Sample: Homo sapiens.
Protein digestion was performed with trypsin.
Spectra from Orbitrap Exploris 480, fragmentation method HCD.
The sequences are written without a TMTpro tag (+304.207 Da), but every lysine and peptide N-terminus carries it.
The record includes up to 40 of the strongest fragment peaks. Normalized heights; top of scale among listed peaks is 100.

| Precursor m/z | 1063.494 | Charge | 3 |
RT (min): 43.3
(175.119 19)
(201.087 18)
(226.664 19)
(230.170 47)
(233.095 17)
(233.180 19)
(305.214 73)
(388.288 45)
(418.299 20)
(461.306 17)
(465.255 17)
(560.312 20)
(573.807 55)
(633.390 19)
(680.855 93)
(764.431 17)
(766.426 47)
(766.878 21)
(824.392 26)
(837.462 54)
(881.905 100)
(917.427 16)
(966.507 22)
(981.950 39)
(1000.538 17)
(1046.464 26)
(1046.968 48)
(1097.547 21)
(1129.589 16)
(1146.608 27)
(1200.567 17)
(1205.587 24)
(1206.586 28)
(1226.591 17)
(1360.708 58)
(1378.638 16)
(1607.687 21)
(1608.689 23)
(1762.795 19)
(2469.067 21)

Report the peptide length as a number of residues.
23 amino acid residues.

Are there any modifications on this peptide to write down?
The answer is no.

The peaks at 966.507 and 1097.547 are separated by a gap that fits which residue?
The match is methionine (M): gap 131.040, residue mass 131.040.

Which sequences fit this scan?
LERENAEVDGDDDAEEMEAKAED
Probability correct: 99%
Other candidates: none close

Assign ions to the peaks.
201.087  internal AE
305.214  whole tag
418.299  b(1)
465.255  b(5)-NH3++
573.807  b(7)++
633.390  internal EAK
680.855  b(9)++
764.431  internal MEAK
766.426  y(4)
766.878  b(11)++
824.392  b(12)++
837.462  y(5)
881.905  b(13)++
917.427  b(14)++
966.507  y(6)
981.950  b(15)++
1000.538  b(6)-NH3
1046.464  b(16)++
1046.968  b(16)++ isotope
1097.547  y(7)
1129.589  b(7)-NH3
1146.608  b(7)
1226.591  y(8)
1360.708  b(9)
1762.795  b(13)